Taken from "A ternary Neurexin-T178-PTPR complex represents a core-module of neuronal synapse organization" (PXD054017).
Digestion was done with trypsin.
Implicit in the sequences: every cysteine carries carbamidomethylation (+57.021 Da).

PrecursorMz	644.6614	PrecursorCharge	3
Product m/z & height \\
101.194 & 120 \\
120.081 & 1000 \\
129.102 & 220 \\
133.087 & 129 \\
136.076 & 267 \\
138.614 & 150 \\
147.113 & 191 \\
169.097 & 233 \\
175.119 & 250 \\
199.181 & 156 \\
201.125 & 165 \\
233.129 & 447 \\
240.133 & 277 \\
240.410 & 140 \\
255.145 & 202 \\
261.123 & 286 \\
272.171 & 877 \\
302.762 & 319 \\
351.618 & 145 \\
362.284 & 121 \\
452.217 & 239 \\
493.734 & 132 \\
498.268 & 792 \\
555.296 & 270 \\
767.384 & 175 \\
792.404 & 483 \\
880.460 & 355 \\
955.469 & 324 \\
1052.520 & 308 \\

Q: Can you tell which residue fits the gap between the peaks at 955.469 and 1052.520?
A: With a residue mass of 97.053, proline (P) matches the gap of 97.051.

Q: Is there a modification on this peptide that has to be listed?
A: Nope.

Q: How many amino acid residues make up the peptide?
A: It contains 17 residues.

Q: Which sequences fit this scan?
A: APFPAAPDIPYFFPEPR
Confidence: 99%

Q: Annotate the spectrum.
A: 120.081 Imm-F; 136.076 Imm-Y; 169.097 b2; 175.119 y1; 233.129 internal PY-CO; 240.133 internal PAA; 255.145 y2-NH3; 261.123 internal PY; 272.171 y2; 452.217 internal PAAPD; 498.268 y4; 555.296 b6; 767.384 b8; 792.404 y6; 880.460 b9; 955.469 y7; 1052.520 y8

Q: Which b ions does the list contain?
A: b2, b6, b8 and b9.

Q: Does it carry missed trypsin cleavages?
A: Zero.

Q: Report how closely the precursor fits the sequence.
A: The calculated m/z equals 644.6612; accordingly, the error equals +0.3 ppm.

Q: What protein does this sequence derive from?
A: Adhesion G-protein coupled receptor G1 (Adgrg1, Q8K3V3, Rattus norvegicus), residues 69 to 85.